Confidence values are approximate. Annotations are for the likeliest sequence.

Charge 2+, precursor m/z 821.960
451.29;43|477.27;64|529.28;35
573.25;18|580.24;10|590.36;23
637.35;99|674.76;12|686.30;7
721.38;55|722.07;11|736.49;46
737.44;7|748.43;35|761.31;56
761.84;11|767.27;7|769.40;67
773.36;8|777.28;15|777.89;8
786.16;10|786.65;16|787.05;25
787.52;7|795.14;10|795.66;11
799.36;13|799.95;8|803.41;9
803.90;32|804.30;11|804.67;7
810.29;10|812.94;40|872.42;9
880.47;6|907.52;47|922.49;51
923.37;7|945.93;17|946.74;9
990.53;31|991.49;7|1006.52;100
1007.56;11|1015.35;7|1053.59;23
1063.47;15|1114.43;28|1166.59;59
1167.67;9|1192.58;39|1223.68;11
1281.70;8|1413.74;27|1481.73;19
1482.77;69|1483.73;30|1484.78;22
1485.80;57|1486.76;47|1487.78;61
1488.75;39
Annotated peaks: 451.29 (y1), 580.24 (y2), 637.35 (y3), 736.49 (y4), 922.49 (y5), 1053.59 (y6), 1166.59 (y7), 1281.70 (y8), 477.27 (b2), 590.36 (b3), 721.38 (b4), 907.52 (b5), 1006.52 (b6), 1063.47 (b7), 1192.58 (b8), 812.94 (p-H2O^2), 737.44 (y4 M+1), 923.37 (y5 M+1), 1007.56 (b6 M+1), 1167.67 (y7 M+1)
Call: [+304.2071]-GDLMWVGEK[+304.2071] (very strong)
Chemical formula: C62[13C]14H121N13[15N]4O20S; Theoretical neutral mass: 1641.9046 Da; Explained intensity: 44%; Cleavages seen: 8 of 8; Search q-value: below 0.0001; Observed mass: 1641.905 Da

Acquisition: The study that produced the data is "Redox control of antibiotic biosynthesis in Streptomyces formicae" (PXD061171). The sample was sourced from Streptomyces formicae. The sample: material: whole-cell biomass; medium: SFM agar; time: 5 days growth. Protease for the digest: trypsin. Acquisition: CID on Orbitrap Eclipse. Expect fragment mass errors of up to 0.5 m/z.